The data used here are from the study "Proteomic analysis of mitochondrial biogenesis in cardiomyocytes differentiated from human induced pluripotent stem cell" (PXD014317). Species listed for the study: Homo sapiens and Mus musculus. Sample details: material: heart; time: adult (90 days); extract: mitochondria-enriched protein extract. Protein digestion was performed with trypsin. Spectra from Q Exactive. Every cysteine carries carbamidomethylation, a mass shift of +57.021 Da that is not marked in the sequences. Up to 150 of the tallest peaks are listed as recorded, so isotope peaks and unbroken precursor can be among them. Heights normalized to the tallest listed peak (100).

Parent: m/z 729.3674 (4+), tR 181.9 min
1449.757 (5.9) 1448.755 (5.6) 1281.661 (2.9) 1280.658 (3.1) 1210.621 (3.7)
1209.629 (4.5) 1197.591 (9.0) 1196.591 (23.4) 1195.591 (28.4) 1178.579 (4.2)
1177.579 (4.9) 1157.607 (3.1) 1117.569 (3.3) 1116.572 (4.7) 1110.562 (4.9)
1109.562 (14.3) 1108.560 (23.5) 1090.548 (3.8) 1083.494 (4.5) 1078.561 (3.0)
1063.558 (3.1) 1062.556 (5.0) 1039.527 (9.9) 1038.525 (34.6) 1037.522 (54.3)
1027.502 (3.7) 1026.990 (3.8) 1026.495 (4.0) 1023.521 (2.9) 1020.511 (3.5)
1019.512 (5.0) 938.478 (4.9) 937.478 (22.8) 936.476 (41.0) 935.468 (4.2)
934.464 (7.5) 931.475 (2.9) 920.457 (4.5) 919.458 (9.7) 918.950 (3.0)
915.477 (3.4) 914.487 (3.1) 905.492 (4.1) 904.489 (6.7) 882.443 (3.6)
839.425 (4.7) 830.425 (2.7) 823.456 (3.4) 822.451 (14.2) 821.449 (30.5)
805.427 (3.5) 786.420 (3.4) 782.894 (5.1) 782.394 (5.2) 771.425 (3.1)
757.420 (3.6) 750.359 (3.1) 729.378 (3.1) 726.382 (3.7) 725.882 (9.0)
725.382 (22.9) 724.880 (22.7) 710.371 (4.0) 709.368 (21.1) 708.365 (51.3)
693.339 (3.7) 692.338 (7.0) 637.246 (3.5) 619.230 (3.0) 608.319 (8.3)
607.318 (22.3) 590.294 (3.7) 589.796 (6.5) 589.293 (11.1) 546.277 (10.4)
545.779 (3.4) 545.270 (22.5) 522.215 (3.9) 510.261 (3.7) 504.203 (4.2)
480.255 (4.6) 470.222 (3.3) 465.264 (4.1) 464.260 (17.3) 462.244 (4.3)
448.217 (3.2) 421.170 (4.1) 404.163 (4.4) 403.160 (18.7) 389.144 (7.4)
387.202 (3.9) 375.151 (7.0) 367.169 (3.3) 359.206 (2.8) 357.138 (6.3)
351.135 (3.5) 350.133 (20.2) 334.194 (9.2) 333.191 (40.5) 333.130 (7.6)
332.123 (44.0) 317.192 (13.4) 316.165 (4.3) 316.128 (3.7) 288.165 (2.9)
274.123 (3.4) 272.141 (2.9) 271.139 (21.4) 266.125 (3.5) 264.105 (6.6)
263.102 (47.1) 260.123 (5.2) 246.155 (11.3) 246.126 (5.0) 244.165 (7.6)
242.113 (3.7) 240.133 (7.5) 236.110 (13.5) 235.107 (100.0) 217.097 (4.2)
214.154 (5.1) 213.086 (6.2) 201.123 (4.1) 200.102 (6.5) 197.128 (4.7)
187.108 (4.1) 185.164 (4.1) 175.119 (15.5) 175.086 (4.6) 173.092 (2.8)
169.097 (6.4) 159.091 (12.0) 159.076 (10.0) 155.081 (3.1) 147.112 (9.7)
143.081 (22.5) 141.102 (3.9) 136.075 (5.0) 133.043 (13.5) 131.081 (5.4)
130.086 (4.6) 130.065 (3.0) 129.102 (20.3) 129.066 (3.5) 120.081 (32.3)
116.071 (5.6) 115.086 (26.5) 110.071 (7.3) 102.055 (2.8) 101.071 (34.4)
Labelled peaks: y1 +K 147.112; y2 +W 333.191; y3 +D 448.217; y4 +P 545.270; y5 +F 692.338; y6 +L 805.427; y7 +E 934.464; y8 +K 1062.556; y9 +F 1209.629; y10 +A 1280.658; y12 +PA 1448.755; y12²⁺ 724.880; y15²⁺ +CLD 918.950; y18²⁺ +SGA 1026.495; b2 +AA 143.081; b3 +Q 271.139; b12 1078.561; y1-H2O 129.102; y1-NH3 130.086; y2-NH3 316.165; y14-NH3²⁺ 830.425; a2 115.086; int PAA 240.133; int GAH 266.125; int GAHT 367.169; int PAAF 387.202; int CLD 389.144; imm(Q) 101.071; imm(E) 102.055; imm(H) 110.071; imm(F) 120.081; imm(C(cam)) 133.043; imm(W) 159.091; b3 M+1 272.141; y2 M+1 334.194; y4 M+1 546.277; y5 M+1 693.339; y12²⁺ M+1 725.382; y12²⁺ M+2 725.882; y12²⁺ M+3 726.382; y7 M+1 935.468; y18²⁺ M+1 1026.990; y8 M+1 1063.558; y10 M+1 1281.661; y12 M+1 1449.757
Putative peptide: AAQIGAHTLSGACLDPAAFKELFPDWK
Est. probability: 0.99
PTMs: only the fixed ones | Elemental formula: C133H200N34O38S | Monoisotopic mass: 2913.4483 Da | Error: -2.7 ppm | Intensity explained: 30% | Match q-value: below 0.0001 | Source protein: Electron transfer flavoprotein-ubiquinone oxidoreductase, mitochondrial (Etfdh, Q921G7) | Position in protein: 105-131 | Species: Mus musculus